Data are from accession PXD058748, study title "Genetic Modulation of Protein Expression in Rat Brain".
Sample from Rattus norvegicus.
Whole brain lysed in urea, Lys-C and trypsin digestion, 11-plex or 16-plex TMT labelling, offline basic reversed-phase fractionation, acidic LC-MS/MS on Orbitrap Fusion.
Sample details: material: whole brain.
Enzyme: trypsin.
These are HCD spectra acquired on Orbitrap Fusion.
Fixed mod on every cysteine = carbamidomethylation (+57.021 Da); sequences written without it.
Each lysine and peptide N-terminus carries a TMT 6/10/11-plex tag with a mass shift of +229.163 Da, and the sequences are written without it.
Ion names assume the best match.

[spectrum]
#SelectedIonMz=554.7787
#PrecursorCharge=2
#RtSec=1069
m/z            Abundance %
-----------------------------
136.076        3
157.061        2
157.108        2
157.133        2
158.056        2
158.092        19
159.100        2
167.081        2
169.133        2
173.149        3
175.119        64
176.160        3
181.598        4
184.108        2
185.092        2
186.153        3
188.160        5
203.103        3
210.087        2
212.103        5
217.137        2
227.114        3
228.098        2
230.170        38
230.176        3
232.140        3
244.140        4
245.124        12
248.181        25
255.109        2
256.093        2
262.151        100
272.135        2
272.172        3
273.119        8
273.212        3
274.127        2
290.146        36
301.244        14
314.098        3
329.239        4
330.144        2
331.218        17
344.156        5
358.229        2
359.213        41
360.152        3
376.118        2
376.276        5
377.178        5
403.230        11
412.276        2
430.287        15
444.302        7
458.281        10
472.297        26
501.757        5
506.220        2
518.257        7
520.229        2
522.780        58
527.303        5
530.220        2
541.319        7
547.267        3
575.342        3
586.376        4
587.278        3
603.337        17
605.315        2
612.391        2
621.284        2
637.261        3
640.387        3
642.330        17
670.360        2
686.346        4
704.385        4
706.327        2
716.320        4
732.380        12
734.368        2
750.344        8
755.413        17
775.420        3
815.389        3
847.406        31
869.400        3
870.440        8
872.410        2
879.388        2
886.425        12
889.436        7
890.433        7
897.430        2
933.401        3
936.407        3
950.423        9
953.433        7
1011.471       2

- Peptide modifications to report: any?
  None to report.

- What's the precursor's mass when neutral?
  The calculation (m/z − 1.00728) × 2 returns 1107.543 Da.

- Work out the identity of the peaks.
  {"y(1)-H2O": 157.108, "y(1)-NH3": 158.092, "y(1)": 175.119, "cleaved tag": 230.170, "y(2)-H2O": 244.140, "y(2)-NH3": 245.124, "y(2)": 262.151, "a(1)": 331.218, "b(1)": 359.213, "y(3)-NH3": 360.152, "internal MED": 376.118, "y(3)": 377.178, "a(2)": 444.302, "b(2)": 472.297, "y(4)": 506.220, "a(3)": 575.342, "b(3)": 603.337, "y(5)": 637.261, "a(4)": 704.385, "b(4)": 732.380, "y(6)": 750.344, "b(5)": 847.406}

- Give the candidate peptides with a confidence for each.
  ELMEDSR
Estimated confidence: 0.99

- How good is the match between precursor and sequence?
  We calculate m/z 554.7789, so the error is -0.4 ppm.

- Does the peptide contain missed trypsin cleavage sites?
  The peptide contains none.

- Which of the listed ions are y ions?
  y1, y2, y3, y4, y5 and y6.